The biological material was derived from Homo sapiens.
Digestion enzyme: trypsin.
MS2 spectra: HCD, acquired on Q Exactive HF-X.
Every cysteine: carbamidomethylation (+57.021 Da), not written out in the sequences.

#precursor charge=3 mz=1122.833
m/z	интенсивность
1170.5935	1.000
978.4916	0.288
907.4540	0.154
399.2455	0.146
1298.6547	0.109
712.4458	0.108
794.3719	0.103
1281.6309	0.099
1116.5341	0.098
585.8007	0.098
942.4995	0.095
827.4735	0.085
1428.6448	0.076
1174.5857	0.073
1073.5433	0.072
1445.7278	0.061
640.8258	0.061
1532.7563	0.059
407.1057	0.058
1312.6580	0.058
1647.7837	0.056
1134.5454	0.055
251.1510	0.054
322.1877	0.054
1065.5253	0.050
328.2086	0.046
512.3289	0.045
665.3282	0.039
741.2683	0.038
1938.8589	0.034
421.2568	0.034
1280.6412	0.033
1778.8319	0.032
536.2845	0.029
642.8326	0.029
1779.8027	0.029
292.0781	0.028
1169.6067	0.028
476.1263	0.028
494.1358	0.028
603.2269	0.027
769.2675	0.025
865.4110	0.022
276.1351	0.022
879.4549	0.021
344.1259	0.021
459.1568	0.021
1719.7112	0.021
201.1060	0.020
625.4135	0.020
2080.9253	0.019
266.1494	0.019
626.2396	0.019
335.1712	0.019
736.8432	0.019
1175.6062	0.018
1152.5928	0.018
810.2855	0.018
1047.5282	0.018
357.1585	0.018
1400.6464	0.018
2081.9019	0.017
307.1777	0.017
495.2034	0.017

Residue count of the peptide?
The peptide has 29 residues.

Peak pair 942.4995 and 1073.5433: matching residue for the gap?
Spacing 131.0438 -> methionine (M), residue mass 131.0405.

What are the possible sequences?
LHAVDEELASS(ph)PVCMDSFQPMDDSLIAFR(+6)
Estimated confidence: 0.98

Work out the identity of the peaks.
  1170.5935 y10
  978.4916 b9
  907.4540 b8
  399.2455 y3
  1298.6547 y11
  712.4458 y6
  794.3719 b7
  1281.6309 y11-NH3
  585.8007 y10++
  942.4995 y8
  827.4735 y7
  1428.6448 b13
  1073.5433 y9
  1445.7278 y12
  640.8258 y11-H2O++
  1532.7563 y13
  407.1057 CMD internal
  1647.7837 y14
  1134.5454 b11-H3PO4
  251.1510 b2
  322.1877 b3
  1065.5253 b10
  328.2086 y2
  512.3289 y4
  665.3282 b6
  1938.8589 y16
  421.2568 b4
  1280.6412 y11-H2O
  1778.8319 y15
  536.2845 b5
  292.0781 CM internal
  494.1358 CMDS internal
  603.2269 PVCMD internal
  276.1351 FQ internal
  879.4549 a8
  344.1259 PMD internal
  459.1568 PMDD internal
  1719.7112 b15
  625.4135 y5
  1152.5928 y10-H2O
  357.1585 PVC internal
  1400.6464 a13